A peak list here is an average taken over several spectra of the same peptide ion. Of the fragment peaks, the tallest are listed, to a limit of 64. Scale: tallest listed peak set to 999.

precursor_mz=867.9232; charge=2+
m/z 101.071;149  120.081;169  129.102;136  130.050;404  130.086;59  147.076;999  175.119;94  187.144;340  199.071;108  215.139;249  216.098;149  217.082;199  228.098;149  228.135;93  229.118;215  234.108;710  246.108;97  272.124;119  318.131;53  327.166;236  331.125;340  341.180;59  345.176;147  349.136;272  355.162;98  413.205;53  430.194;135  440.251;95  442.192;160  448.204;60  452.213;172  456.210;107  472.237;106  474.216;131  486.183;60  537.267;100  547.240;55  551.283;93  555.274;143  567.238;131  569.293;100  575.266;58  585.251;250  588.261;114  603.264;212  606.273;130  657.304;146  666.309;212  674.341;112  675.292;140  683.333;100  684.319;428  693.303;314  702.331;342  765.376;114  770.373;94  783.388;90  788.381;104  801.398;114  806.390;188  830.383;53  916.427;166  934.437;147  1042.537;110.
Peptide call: VETTDGVVQLSGTVDSQ, 99%
Elemental formula: C71H119N19O31
Monoisotopic mass: 1733.8319 Da
Bonds covered: 11 of 16
Organism: Escherichia coli
Residues whose order the peaks leave open: V1-E2, T3-G6, G12-T13
Fragment assignments: [(147.08, "y1+ +Q"), (234.11, "y2+ +S"), (349.14, "y3+ +D"), (448.20, "y4+ +V"), (606.27, "y6+ +GT"), (693.30, "y7+ +S"), (806.39, "y8+ +L"), (229.12, "b2+ +VE"), (603.26, "b6+"), (702.33, "b7+ +V"), (801.40, "b8+ +V"), (1042.54, "b10+ +QL"), (130.05, "y1-NH3+"), (216.10, "y2-H2O+"), (217.08, "y2-NH3+"), (331.13, "y3-H2O+"), (430.19, "y4-H2O+"), (588.26, "y6-H2O+"), (675.29, "y7-H2O+"), (788.38, "y8-H2O+"), (413.21, "b4-H2O+"), (585.25, "b6-H2O+"), (684.32, "b7-H2O+"), (783.39, "b8-H2O+"), (575.27, "a6+"), (674.34, "a7+"), (228.10, "int(SGT-H2O)"), (228.14, "int(VQ)"), (246.11, "int(SGT)"), (272.12, "int(DGV)"), (318.13, "int(TTD)"), (345.18, "int(SGTV)"), (101.07, "immonium Q")]

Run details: Sample organism: Escherichia coli. Peptides were fragmented with HCD.